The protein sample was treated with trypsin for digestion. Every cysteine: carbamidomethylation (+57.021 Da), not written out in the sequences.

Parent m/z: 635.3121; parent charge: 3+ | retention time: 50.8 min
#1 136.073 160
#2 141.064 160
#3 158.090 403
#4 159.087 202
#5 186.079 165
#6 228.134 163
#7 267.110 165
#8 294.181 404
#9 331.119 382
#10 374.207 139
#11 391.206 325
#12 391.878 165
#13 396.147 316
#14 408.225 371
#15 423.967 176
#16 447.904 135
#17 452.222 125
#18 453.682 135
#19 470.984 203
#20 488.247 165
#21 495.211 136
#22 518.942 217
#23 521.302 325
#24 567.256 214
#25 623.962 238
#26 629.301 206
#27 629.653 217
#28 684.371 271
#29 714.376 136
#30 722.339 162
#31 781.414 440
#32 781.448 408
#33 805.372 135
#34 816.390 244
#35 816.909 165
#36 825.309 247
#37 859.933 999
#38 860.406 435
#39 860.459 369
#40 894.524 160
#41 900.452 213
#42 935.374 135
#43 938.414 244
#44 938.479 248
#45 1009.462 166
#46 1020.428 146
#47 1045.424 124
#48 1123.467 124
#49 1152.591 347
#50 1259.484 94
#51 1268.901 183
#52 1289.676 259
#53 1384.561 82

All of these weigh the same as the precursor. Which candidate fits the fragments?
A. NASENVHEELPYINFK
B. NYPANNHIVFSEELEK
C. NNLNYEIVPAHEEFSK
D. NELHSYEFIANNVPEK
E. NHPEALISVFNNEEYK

The answer is NASENVHEELPYINFK, option A.

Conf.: firm
Annotated peaks: 136.07 [imm Y], 158.09 [a2+], 294.18 [y2+], 374.21 [LPY internal], 408.23 [y3+], 488.25 [PYIN internal], 521.30 [y4+], 629.30 [p-H2O+++], 684.37 [y5+], 781.41 [y6+], 859.93 [y14++], 894.52 [y7+], 1152.59 [y9+], 1289.68 [y10+]